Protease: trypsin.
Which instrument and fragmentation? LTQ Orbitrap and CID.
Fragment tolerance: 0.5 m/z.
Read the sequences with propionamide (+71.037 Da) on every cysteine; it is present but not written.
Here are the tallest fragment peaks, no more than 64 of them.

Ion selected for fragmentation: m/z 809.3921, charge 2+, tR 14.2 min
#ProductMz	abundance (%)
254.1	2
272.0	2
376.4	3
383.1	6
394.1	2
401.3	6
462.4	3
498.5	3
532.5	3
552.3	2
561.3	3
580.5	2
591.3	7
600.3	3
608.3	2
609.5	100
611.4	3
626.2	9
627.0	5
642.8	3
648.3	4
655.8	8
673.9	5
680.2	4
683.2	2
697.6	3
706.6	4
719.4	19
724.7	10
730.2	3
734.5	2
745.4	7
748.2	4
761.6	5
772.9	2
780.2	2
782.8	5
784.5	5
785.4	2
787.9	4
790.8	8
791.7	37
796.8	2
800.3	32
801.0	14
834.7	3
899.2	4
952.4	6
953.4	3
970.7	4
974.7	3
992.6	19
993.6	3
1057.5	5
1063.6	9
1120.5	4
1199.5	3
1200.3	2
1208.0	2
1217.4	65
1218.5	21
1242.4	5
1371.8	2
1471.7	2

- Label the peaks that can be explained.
    609.5 y13^2+
  1217.4 y13
  800.3 precursor-18^2+
  1218.5 y13 isotope
  719.4 y7
  992.6 y10
  724.7 y15^2+
  1063.6 y11
  626.2 b7
  383.1 b4-18
  401.3 b4
  952.4 b11-18
  1057.5 b12
  784.5 b9
  673.9 y14^2+
  1120.5 y12
  648.3 y6
  1199.5 y13-18
  561.3 y5
  376.4 y3
  953.4 b11-18 isotope
  993.6 y10 isotope
  1471.7 b16
  608.3 b7-18
  1200.3 y13-18 isotope
  254.1 b3-18
  785.4 b9 isotope

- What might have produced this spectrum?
  GLTEPGAGTDASGQQTK
Posterior probability: 99%
Not ruled out: -

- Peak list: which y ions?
  y3, y5, y6, y7, y10, y11, y12, y13, y14 and y15.

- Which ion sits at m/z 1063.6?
  The m/z 1063.6 peak is y11, meaning the last 11 residues (AGTDASGQQTK), charge 1+.

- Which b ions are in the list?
  b4, b7, b9, b12 and b16.